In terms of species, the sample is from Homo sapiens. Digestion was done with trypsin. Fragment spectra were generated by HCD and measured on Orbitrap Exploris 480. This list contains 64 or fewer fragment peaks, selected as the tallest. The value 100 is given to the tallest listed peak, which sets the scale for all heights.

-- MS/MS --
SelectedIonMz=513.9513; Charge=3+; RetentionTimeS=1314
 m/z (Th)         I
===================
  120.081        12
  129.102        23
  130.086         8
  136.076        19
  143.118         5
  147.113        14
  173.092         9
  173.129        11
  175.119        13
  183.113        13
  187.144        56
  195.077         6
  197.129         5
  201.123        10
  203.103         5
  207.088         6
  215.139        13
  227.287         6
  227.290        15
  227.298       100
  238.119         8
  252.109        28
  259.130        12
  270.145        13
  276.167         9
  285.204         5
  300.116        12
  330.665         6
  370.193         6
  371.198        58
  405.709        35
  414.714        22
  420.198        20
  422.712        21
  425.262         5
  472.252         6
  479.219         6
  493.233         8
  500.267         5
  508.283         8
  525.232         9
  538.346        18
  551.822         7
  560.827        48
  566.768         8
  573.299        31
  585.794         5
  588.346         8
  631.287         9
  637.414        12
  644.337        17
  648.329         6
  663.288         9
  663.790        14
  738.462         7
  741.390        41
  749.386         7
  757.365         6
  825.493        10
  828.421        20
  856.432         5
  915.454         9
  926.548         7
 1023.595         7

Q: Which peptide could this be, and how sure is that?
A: HNPAPPTSTVIHIR
Chance of being right: 99%

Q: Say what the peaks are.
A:
175.119	y1
252.109	b2
259.130	b5++
420.198	b4
425.262	y3
538.346	y4
551.822	y10-H2O++
560.827	y10++
637.414	y5
738.462	y6
825.493	y7
926.548	y8
1023.595	y9

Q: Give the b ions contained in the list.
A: b2, b4 and b5.

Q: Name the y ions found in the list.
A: y1, y3, y4, y5, y6, y7, y8, y9 and y10.